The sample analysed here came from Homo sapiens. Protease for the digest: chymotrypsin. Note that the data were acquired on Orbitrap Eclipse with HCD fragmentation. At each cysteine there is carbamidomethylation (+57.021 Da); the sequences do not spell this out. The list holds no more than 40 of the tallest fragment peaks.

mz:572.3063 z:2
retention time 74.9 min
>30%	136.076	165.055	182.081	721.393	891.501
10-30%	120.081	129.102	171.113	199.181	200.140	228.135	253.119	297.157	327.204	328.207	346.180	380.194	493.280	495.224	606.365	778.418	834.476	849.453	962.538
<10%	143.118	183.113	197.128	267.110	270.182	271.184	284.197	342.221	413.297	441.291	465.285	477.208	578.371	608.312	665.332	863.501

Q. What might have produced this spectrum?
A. IIEHIDLGAY
Confidence in the match: high

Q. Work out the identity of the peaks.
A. y1 = 182.08, y2 = 253.12, b4 = 493.28, b5 = 606.37, b6 = 721.39, b7 = 834.48, b8 = 891.50, b9 = 962.54, a2 = 199.18, a4 = 465.29, a5 = 578.37, a8 = 863.50, int. LG-CO = 143.12, int. LG = 171.11, int. EH = 267.11, int. IEH = 380.19, int. EHID = 495.22, immonium Y = 136.08

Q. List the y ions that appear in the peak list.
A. y1 and y2.

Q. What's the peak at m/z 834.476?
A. What appears at m/z 834.476 is b7, namely the first 7 residues (IIEHIDL), charge 1+.

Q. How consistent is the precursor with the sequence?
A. By calculation the m/z is 572.3059, which means an error of +0.8 ppm.